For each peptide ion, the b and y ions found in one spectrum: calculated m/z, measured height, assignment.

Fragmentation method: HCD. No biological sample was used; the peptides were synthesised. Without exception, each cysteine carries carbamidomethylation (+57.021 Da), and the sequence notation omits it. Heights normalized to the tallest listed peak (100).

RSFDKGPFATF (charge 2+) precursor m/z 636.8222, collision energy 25
1. mz[554.2827] = 100 b10++
2. mz[503.7589] = 93 b9++
3. mz[506.2358] = 42 b4
4. mz[634.3307] = 34 b5
5. mz[468.2403] = 33 b8++
6. mz[267.1339] = 28 y2
7. mz[1006.5105] = 20 b9
8. mz[691.3522] = 18 b6
9. mz[767.4086] = 16 y7
10. mz[639.3137] = 13 y6
11. mz[582.2922] = 11 y5
12. mz[935.4734] = 11 b8
13. mz[166.0863] = 10 y1
14. mz[391.2088] = 6 b3
15. mz[338.1711] = 3 y3
16. mz[1116.5360] = 3 y10
17. mz[244.1404] = 2 b2
18. mz[394.7061] = 2 b7++
19. mz[788.4050] = 2 b7
20. mz[882.4356] = 1 y8
21. mz[1107.5582] = 1 b10

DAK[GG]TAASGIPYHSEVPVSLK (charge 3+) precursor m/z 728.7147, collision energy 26
1. mz[878.4674] = 100 y17++
2. mz[628.3377] = 64 y11++
3. mz[429.2092] = 62 b3
4. mz[827.9436] = 48 y16++
5. mz[792.4250] = 35 y15++
6. mz[1255.6681] = 29 y11
7. mz[756.9065] = 25 y14++
8. mz[858.4931] = 16 y8
9. mz[530.2569] = 15 b4
10. mz[498.2797] = 14 y9++
11. mz[543.3501] = 13 y5
12. mz[713.3904] = 11 y13++
13. mz[929.4687] = 11 b9
14. mz[601.2940] = 9 b5
15. mz[995.5520] = 9 y9
16. mz[672.3311] = 8 b6
17. mz[147.1128] = 5 y1
18. mz[260.1969] = 5 y2
19. mz[347.2289] = 5 y3
20. mz[999.5364] = 5 y18++
21. mz[642.4185] = 4 y6
22. mz[759.3632] = 4 b7
23. mz[663.8255] = 3 b12++
24. mz[684.8797] = 3 y12++
25. mz[771.4611] = 3 y7
26. mz[816.3846] = 3 b8
27. mz[187.0713] = 2 b2
28. mz[821.3970] = 2 b15++

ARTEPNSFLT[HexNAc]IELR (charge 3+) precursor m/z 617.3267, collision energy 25
1. mz[288.2030] = 100 y2
2. mz[903.4319] = 86 b8
3. mz[530.3297] = 73 y4
4. mz[756.3635] = 68 b7
5. mz[417.2456] = 61 y3
6. mz[1016.5160] = 57 b9
7. mz[458.2358] = 55 b4
8. mz[378.6854] = 26 b7++
9. mz[508.7616] = 21 b9++
10. mz[175.1190] = 16 y1
11. mz[669.3315] = 13 b6

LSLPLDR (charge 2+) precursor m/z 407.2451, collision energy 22
1. mz[500.2827] = 100 y4
2. mz[700.3988] = 36 y6
3. mz[613.3668] = 27 y5
4. mz[307.1870] = 23 y5++
5. mz[201.1234] = 18 b2
6. mz[250.6450] = 18 y4++
7. mz[175.1190] = 3 y1
8. mz[403.2299] = 3 y3
9. mz[314.2074] = 1 b3

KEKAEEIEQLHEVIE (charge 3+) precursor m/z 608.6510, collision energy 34
1. mz[148.0604] = 100 y1
2. mz[732.8701] = 43 b12++
3. mz[261.1445] = 23 y2
4. mz[782.4043] = 20 b13++
5. mz[489.2555] = 17 y4
6. mz[668.3488] = 17 b11++
7. mz[599.8193] = 12 b10++
8. mz[715.3621] = 9 b6
9. mz[543.2773] = 5 b9++
10. mz[586.3195] = 5 b5
11. mz[828.4462] = 5 b7
12. mz[258.1448] = 4 b2
13. mz[1198.6313] = 4 b10
14. mz[386.2398] = 3 b3
15. mz[414.7267] = 3 b7++
16. mz[479.2480] = 3 b8++
17. mz[838.9464] = 3 b14++
18. mz[434.2322] = 2 y7++
19. mz[626.3144] = 2 y5
20. mz[1085.5474] = 2 b9

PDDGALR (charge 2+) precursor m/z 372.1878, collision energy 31
1. mz[646.3155] = 100 y6
2. mz[416.2616] = 50 y4
3. mz[531.2885] = 50 y5
4. mz[175.1190] = 18 y1
5. mz[213.0870] = 10 b2
6. mz[328.1139] = 4 b3
7. mz[288.2030] = 3 y2
8. mz[359.2401] = 2 y3
9. mz[456.1725] = 1 b5

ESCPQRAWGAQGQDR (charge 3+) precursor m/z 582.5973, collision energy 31
1. mz[685.3396] = 100 y12++
2. mz[731.3431] = 23 y7
3. mz[765.3549] = 18 y13++
4. mz[475.2259] = 15 y4
5. mz[603.2845] = 11 y5
6. mz[572.7839] = 8 y10++
7. mz[175.1190] = 6 y1
8. mz[636.8132] = 6 y11++
9. mz[674.3217] = 5 y6
10. mz[808.8710] = 5 y14++
11. mz[917.4224] = 5 y8
12. mz[988.4595] = 3 y9
13. mz[217.0819] = 2 b2
14. mz[377.1125] = 2 b3
15. mz[418.2045] = 2 y3
16. mz[829.3621] = 2 b7
17. mz[290.1459] = 1 y2
18. mz[536.7351] = 1 b9++

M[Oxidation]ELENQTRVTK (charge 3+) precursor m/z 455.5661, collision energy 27
1. mz[544.8066] = 100 y9++
2. mz[488.2645] = 82 y8++
3. mz[423.7432] = 39 y7++
4. mz[609.3279] = 29 y10++
5. mz[277.0853] = 15 b2
6. mz[147.1128] = 12 y1
7. mz[604.3777] = 10 y5
8. mz[390.1693] = 9 b3
9. mz[248.1605] = 7 y2
10. mz[366.7218] = 7 y6++
11. mz[846.4792] = 7 y7
12. mz[302.6925] = 5 y5++
13. mz[503.3300] = 4 y4
14. mz[732.4363] = 4 y6
15. mz[347.2289] = 3 y3
16. mz[509.7347] = 3 b8++
17. mz[252.1686] = 2 y4++
18. mz[559.2690] = 2 b9++
19. mz[975.5218] = 2 y8

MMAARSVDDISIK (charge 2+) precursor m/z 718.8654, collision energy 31
1. mz[977.4179] = 100 b9
2. mz[147.1128] = 58 y1
3. mz[460.3130] = 47 y4
4. mz[1177.5341] = 47 b11
5. mz[347.2289] = 37 y3
6. mz[862.3910] = 32 b8
7. mz[260.1969] = 26 y2
8. mz[1290.6180] = 26 b12
9. mz[575.3399] = 21 y5
10. mz[1090.5020] = 21 b10
11. mz[263.0883] = 11 b2
12. mz[489.2126] = 11 b9++
13. mz[589.2706] = 11 b11++
14. mz[690.3668] = 5 y6

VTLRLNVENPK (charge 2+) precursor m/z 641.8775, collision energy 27
1. mz[1039.5895] = 100 b9
2. mz[244.1656] = 88 y2
3. mz[925.5466] = 48 b8
4. mz[358.2085] = 24 y3
5. mz[796.5040] = 14 b7
6. mz[147.1128] = 7 y1
7. mz[487.2511] = 7 y4
8. mz[697.4355] = 7 b6
9. mz[470.3085] = 5 b4
10. mz[520.2984] = 5 b9++
11. mz[592.3433] = 5 y10++
12. mz[813.4465] = 5 y7
13. mz[201.1234] = 2 b2
14. mz[541.8195] = 2 y9++

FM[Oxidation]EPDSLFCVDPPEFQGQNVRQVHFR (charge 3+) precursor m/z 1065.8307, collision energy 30
1. mz[919.9741] = 100 y15++
2. mz[295.1111] = 6 b2
3. mz[1180.5713] = 6 y19++
4. mz[424.1537] = 5 b3
5. mz[1107.0371] = 5 y18++
6. mz[1386.6692] = 4 y23++
7. mz[977.4875] = 3 y16++
8. mz[175.1190] = 2 y1
9. mz[758.4000] = 2 y12++
10. mz[836.3495] = 2 b7
11. mz[871.4477] = 2 y14++
12. mz[1027.0217] = 2 y17++
13. mz[1280.6293] = 2 y21++
14. mz[1237.1133] = 1 y20++
15. mz[1451.1904] = 1 y24++